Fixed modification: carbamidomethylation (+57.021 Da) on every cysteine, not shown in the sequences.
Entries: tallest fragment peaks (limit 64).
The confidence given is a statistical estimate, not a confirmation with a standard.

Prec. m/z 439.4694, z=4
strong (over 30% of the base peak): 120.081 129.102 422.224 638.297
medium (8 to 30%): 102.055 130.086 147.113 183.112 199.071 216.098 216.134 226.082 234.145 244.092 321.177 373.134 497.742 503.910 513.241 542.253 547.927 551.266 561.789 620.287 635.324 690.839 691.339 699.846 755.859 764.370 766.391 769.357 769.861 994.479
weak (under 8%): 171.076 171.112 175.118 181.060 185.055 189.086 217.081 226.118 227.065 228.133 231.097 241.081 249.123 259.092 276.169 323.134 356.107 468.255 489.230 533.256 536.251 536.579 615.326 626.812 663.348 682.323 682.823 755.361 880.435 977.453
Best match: INEEFKNNKSETSSK
Match confidence: near certain, 99%
Modified residues: none | Chemical formula: C73H119N21O29 | Calculated monoisotopic mass: 1753.8483 Da | Error: +0.1 ppm | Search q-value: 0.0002 | Source protein: Complex III assembly factor LYRM7 (LYRM7, Q5U5X0) | Species: Homo sapiens | Stretches of unproven order: none
Ions assigned: 102.06 -> immonium E; 120.08 -> immonium F; 129.10 -> y1-H2O; 130.09 -> y1-NH3; 147.11 -> y1; 171.08 -> internal TS-H2O; 189.09 -> internal TS; 199.07 -> internal SE-H2O; 216.10 -> internal NE-CO; 216.13 -> y2-H2O; 217.08 -> internal SE; 226.08 -> internal NE-H2O; 228.13 -> b2; 231.10 -> internal ET; 234.15 -> y2; 241.08 -> internal EE-H2O; 244.09 -> internal NE; 259.09 -> internal EE; 276.17 -> internal FK; 321.18 -> y3; 373.13 -> internal NEE; 422.22 -> y4; 489.23 -> y9-NH3²⁺; 497.74 -> y9²⁺; 533.26 -> y5-H2O; 547.93 -> y14³⁺; 551.27 -> y5; 561.79 -> y10²⁺; 620.29 -> y6-H2O; 626.81 -> y11-NH3²⁺; 635.32 -> y11²⁺; 638.30 -> y6; 690.84 -> y12-H2O²⁺; 691.34 -> y12-H2O²⁺ M+1; 699.85 -> y12²⁺; 755.36 -> y13-H2O²⁺; 755.86 -> y13-NH3²⁺; 764.37 -> y13²⁺; 766.39 -> y7; 880.44 -> y8; 977.45 -> y9-NH3; 994.48 -> y9

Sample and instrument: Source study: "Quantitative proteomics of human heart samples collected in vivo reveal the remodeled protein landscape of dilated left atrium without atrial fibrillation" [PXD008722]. The analysed material came from Homo sapiens. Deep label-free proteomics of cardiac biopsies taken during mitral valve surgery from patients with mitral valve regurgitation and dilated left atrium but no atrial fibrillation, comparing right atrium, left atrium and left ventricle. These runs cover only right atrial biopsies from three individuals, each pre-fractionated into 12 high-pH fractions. Conditions of this sample: material: right atrium biopsy; clinical group: mitral valve regurgitation; fraction: 1. Enzymatic digestion was performed using trypsin. The measurements used Q Exactive as the mass spectrometer and HCD for fragmentation.